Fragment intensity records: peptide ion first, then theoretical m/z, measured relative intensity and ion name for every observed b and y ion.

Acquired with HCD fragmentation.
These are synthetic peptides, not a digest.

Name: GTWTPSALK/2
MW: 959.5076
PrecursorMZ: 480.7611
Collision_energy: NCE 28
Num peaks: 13
147.113 22 y1
159.076 16 b2
258.163 3 y5++
260.197 7 y2
331.234 5 y3
345.156 4 b3
401.727 6 y7++
418.266 5 y4
446.203 5 b4
452.250 4 y8++
515.319 100 y5
616.366 57 y6
802.446 34 y7

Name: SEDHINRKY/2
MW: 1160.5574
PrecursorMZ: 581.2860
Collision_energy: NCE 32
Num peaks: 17
182.081 10 y1
217.082 22 b2
310.176 7 y2
332.109 7 b3
415.735 100 y6++
426.702 5 b7++
466.277 10 y3
469.168 44 b4
473.249 61 y7++
490.749 71 b8++
537.770 13 y8++
580.320 76 y4
582.252 14 b5
693.404 72 y5
830.463 26 y6
852.396 8 b7
945.490 24 y7

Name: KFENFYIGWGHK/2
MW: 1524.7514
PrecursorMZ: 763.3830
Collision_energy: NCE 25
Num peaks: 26
147.113 16 y1
276.171 27 b2
284.172 19 y2
341.193 37 y3
405.213 23 b3
415.198 2 b6++
519.256 6 b4
527.273 14 y4
561.280 4 y9++
584.294 71 y5
625.801 7 y10++
666.325 15 b5
690.330 47 b11++
697.378 34 y6
699.336 100 y11++
829.388 16 b6
860.441 47 y7
942.472 29 b7
999.493 8 b8
1007.510 31 y8
1121.553 34 y9
1185.573 19 b9
1242.594 19 b10
1250.595 54 y10
1379.653 14 b11
1397.664 53 y11

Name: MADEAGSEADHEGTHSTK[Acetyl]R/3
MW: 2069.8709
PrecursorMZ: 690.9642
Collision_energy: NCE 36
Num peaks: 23
175.119 23 y1
203.085 47 b2
318.112 50 b3
446.272 15 y3
479.241 7 y8++
533.304 40 y4
547.771 68 y9++
605.284 16 y10++
640.803 31 y11++
670.363 34 y5
705.324 18 y12++
748.840 24 y13++
771.411 15 y6
777.351 99 y14++
812.869 83 y15++
828.432 100 y7
877.390 26 y16++
934.904 45 y17++
957.475 71 y8
970.422 34 y18++
1094.534 46 y9
1209.561 25 y10
1280.598 16 y11